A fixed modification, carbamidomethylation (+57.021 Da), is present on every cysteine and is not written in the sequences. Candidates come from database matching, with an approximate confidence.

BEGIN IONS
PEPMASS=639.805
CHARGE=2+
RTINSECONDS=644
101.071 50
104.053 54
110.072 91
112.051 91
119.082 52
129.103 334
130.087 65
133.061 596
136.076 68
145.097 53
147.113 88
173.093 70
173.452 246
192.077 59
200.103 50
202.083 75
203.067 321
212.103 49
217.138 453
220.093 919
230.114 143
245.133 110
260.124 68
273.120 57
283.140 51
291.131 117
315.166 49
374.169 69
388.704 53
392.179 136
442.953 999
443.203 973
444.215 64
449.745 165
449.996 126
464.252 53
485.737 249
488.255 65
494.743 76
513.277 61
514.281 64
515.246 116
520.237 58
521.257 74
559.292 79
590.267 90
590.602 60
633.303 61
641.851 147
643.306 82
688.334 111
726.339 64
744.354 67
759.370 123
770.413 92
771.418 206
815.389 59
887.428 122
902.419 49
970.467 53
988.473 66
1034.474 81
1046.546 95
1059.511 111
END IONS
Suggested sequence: MIKDAEAQTASN, probability 99%
Modifications: none
Formula: C51H87N15O21S
Calculated mass: 1277.5922 Da
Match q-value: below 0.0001
Stretches of unproven order: M1-I2, K3-D4
Annotation: 101.071 -> immonium Q, 104.053 -> immonium M, 133.061 -> y(1), 145.097 -> internal TA-CO, 173.093 -> internal TA, 200.103 -> internal AQ, 202.083 -> y(2)-H2O, 203.067 -> y(2)-NH3, 212.103 -> internal QT-H2O, 217.138 -> a(2), 220.093 -> y(2), 230.114 -> internal QT, 245.133 -> b(2), 260.124 -> internal TAS, 273.120 -> y(3)-H2O, 291.131 -> y(3), 315.166 -> internal KDA, 374.169 -> y(4)-H2O, 392.179 -> y(4), 444.215 -> b(8)^2+, 485.737 -> b(9)-H2O^2+, 488.255 -> b(4), 494.743 -> b(9)^2+, 520.237 -> y(5), 521.257 -> b(10)-H2O^2+, 559.292 -> b(5), 688.334 -> b(6), 759.370 -> b(7), 887.428 -> b(8), 970.467 -> b(9)-H2O, 988.473 -> b(9), 1034.474 -> y(10), 1059.511 -> b(10)

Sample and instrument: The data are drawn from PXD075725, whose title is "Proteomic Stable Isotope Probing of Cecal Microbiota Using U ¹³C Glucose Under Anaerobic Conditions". Proteomic stable isotope probing was used to identify active members of mouse cecal microbiota that assimilate carbon from glucose. Cecal microbiota were incubated anaerobically in deoxygenated M9 medium with 100% U-13C glucose, and proteins were analysed by metaproteomics to measure 13C incorporation. Proteins extracted from anaerobic cultures, FASP trypsin digestion (30 kDa filters), desalted; 1 µg peptides on XSelect CSH C18 nanoLC, 90 min gradient, Orbitrap Fusion DDA, HCD MS2 at 30,000 resolution, 5 m/z isolation window. The sample: organism: mouse cecal microbiota; treatment: 100% U-13C glucose labelling; medium: deoxygenated M9 medium with 0.3 g/L sodium thioglycolate; setting: anaerobic incubation. Protein digestion was performed with trypsin. For these measurements the instrument was Orbitrap Fusion Lumos and fragmentation was done by HCD.